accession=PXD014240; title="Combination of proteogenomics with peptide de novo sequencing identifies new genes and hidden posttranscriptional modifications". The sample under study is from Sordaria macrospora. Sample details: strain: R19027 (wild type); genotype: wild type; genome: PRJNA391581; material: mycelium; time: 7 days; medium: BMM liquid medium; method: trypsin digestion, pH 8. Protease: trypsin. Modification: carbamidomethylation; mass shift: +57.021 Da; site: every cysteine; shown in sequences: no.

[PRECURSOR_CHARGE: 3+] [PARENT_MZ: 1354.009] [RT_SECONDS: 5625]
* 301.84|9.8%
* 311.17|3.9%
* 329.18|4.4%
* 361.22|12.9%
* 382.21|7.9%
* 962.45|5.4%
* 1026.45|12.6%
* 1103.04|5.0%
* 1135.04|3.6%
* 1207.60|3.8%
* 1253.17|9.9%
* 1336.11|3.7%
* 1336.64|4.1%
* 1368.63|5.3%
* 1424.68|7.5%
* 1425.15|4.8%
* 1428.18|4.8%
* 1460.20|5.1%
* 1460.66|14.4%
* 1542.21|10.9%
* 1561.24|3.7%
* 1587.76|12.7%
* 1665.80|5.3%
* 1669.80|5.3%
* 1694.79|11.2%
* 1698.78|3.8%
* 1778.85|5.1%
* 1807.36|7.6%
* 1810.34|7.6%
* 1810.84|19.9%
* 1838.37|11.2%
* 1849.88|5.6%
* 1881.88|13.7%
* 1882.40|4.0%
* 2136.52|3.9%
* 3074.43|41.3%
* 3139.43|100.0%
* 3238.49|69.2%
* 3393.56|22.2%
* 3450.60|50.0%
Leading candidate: AILSGPAGGVVGYAITSYDENTRIPVIGFDM(ox)GGTSTDVSR - about even, 60%
Observed mass: 4059.005 Da
Fragment annotation: y(3)+ at 361.22, y(10)+ at 1026.45, y(32)+ at 3393.56, y(33)+ at 3450.60, y(36)++ at 1838.37, y(37)++ at 1881.88, y(10)-CH4SO+ at 962.45, y(29)-CH4SO+ at 3074.43, y(29)-NH3++ at 1561.24, y(37)-CH4SO++ at 1849.88